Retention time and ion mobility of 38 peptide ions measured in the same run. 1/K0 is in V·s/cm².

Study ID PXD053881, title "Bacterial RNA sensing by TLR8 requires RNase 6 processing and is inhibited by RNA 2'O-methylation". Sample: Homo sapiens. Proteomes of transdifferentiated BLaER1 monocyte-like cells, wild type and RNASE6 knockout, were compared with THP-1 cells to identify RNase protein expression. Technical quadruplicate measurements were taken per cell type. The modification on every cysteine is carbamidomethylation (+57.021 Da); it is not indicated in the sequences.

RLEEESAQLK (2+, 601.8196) RT 9.8 min; 1/K0 = 0.930
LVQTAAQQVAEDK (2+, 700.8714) RT 22.0 min; 1/K0 = 0.985
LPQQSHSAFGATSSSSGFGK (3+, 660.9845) RT 27.4 min; 1/K0 = 0.855
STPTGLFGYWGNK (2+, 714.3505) RT 70.6 min; 1/K0 = 0.959
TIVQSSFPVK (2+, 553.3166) RT 39.4 min; 1/K0 = 0.870
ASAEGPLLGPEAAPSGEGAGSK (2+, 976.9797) RT 39.5 min; 1/K0 = 1.111
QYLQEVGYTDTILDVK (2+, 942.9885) RT 74.3 min; 1/K0 = 1.150
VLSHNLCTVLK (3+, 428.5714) RT 32.2 min; 1/K0 = 0.721
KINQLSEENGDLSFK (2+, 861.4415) RT 38.4 min; 1/K0 = 1.091
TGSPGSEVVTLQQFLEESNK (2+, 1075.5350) RT 83.4 min; 1/K0 = 1.174
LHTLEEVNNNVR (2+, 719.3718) RT 20.4 min; 1/K0 = 0.962
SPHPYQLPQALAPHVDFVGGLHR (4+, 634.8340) RT 67.9 min; 1/K0 = 0.916
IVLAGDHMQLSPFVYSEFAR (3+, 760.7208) RT 81.4 min; 1/K0 = 0.925
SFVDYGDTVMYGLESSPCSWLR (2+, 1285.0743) RT 89.9 min; 1/K0 = 1.304
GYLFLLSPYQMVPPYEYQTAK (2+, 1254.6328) RT 90.0 min; 1/K0 = 1.307
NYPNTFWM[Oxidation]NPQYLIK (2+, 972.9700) RT 77.9 min; 1/K0 = 1.138
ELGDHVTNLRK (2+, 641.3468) RT 11.1 min; 1/K0 = 0.946
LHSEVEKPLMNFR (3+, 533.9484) RT 33.5 min; 1/K0 = 0.860
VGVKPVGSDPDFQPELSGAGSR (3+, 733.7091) RT 48.5 min; 1/K0 = 0.879
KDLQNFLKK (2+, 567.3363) RT 17.6 min; 1/K0 = 0.903
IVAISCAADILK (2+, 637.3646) RT 69.5 min; 1/K0 = 0.970
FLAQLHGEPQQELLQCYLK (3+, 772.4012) RT 74.4 min; 1/K0 = 0.922
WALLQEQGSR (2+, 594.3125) RT 47.5 min; 1/K0 = 0.878
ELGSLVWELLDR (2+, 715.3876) RT 91.5 min; 1/K0 = 0.989
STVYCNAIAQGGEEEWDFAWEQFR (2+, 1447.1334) RT 88.0 min; 1/K0 = 1.362
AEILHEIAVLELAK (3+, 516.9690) RT 76.9 min; 1/K0 = 0.794
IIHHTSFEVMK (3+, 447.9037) RT 17.5 min; 1/K0 = 0.824
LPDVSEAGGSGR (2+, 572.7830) RT 20.6 min; 1/K0 = 0.853
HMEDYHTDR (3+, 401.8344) RT 3.0 min; 1/K0 = 0.744
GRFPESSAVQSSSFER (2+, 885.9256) RT 31.8 min; 1/K0 = 1.071
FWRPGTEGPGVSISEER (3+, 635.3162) RT 48.9 min; 1/K0 = 0.834
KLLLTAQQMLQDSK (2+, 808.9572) RT 53.7 min; 1/K0 = 1.075
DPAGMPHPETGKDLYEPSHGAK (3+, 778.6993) RT 27.6 min; 1/K0 = 0.987
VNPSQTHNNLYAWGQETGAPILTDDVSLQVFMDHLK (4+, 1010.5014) RT 88.7 min; 1/K0 = 1.102
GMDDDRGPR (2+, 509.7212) RT 4.4 min; 1/K0 = 0.840
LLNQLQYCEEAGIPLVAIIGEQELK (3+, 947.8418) RT 91.3 min; 1/K0 = 1.209
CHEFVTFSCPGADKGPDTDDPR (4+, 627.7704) RT 39.5 min; 1/K0 = 0.918
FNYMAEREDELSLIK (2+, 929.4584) RT 64.1 min; 1/K0 = 1.182